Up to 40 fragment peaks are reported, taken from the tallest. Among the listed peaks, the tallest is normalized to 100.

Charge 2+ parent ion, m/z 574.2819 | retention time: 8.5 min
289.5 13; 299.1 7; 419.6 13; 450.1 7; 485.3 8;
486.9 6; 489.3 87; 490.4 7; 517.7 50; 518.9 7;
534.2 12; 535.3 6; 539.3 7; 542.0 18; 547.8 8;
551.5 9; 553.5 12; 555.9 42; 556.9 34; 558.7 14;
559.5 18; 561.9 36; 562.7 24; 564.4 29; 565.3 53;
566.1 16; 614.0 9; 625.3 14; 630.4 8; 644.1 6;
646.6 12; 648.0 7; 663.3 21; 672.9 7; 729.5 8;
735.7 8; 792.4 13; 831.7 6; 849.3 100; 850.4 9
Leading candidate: LGKGEENMGGR (0.99)
PTMs: none | Theoretical neutral mass: 1146.5452 Da | Precursor mass error: +3.6 ppm | Explained intensity: 47% | Bonds covered: 6 of 10 | Protein: Ribonuclease 3 (rnc, A0A2T5IAF0) | Precursor neutral mass: 1146.549 Da
Ions assigned: y5 534.2; y6 663.3; y7 792.4; y8 849.3; y9++ 489.3; y10++ 517.7; b3 299.1; b5 485.3; p-H2O++ 565.3; y8 M+1 850.4

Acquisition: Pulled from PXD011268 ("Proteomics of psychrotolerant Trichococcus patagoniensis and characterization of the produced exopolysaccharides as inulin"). The sample comes from Trichococcus patagoniensis. Sample conditions: strain: DSM 18806T; material: cells; treatment: growth at 30 °C; extract: French press lysate, in-gel tryptic digest; fraction: gel slice c. Protein cleavage by trypsin. Which instrument and fragmentation? LTQ Orbitrap and CID. The fragment scans are low resolution (about ±0.5 m/z).